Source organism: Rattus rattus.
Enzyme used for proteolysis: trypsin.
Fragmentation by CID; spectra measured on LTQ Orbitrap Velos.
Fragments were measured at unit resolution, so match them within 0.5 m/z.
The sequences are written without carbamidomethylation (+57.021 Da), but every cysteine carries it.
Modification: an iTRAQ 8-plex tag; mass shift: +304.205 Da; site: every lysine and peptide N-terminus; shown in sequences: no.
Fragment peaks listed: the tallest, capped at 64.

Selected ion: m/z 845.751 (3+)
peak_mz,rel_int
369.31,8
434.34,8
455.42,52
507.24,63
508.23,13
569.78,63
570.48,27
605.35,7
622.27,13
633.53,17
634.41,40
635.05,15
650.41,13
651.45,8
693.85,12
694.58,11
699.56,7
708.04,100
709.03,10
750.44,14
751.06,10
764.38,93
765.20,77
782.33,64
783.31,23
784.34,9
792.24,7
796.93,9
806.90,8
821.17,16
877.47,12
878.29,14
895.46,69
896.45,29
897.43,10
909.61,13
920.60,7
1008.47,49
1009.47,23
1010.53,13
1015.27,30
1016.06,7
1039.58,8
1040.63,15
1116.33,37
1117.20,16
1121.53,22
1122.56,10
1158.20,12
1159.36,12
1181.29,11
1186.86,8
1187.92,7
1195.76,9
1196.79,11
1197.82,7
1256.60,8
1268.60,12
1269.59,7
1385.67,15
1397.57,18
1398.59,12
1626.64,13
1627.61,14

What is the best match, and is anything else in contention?
KGDNDEFLLLCDGCDR (prob. 99%)

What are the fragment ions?
507.24 (y4) | 622.27 (y5) | 782.33 (y6) | 895.46 (y7) | 1008.47 (y8) | 1121.53 (y9) | 1268.60 (y10) | 635.05 (y10 2+) | 1397.57 (y11) | 699.56 (y11 2+) | 1626.64 (y13) | 369.31 (b1 2+) | 909.61 (b3) | 455.42 (b3 2+) | 569.78 (b5 2+) | 634.41 (b6 2+) | 708.04 (b7 2+) | 764.38 (b8 2+) | 821.17 (b9 2+) | 877.47 (b10 2+) | 1015.27 (b12 2+) | 1181.29 (b15 2+) | 605.35 (y5-NH3) | 508.23 (y4 isotope) | 783.31 (y6 isotope) | 896.45 (y7 isotope) | 1009.47 (y8 isotope) | 1122.56 (y9 isotope) | 1269.59 (y10 isotope) | 1398.59 (y11 isotope) | 1627.61 (y13 isotope)

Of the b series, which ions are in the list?
b1, b3, b5, b6, b7, b8, b9, b10, b12 and b15.

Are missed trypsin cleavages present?
The count is 1, after K1.